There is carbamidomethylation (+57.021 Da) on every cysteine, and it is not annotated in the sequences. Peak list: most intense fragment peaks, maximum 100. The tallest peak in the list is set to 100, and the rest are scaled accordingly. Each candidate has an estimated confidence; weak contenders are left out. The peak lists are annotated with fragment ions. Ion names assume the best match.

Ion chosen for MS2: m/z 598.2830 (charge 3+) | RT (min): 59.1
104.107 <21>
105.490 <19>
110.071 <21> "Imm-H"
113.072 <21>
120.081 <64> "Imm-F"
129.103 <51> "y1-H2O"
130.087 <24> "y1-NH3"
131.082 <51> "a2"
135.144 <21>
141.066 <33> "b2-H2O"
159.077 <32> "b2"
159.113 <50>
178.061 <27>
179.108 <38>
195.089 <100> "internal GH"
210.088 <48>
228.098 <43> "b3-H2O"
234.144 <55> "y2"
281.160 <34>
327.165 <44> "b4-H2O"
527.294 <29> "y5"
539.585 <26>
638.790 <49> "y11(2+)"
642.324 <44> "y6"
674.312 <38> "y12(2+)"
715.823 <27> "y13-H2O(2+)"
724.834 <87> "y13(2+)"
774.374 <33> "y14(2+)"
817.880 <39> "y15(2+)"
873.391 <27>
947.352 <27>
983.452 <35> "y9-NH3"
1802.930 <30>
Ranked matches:
1) GTSVTAFEKDDN[+0.9840]GHVSK (confidence 0.98)
PTMs: deamidation on N12; Formula: C75H117N21O30; Monoisotopic mass: 1791.8275 Da; Precursor error: -0.2 ppm; Bond coverage: 8 of 16; Neutral mass: 1791.827 Da

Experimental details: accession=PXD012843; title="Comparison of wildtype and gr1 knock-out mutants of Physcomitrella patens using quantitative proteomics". The sample material stems from Physcomitrium patens. Sample conditions: material: protonema; treatment: high light; time: 1 h; mixed genotypes: wild type background (plastid roGFP2 sensor line) and gr1 knockout. Protease: trypsin. Measured on Q Exactive (HCD).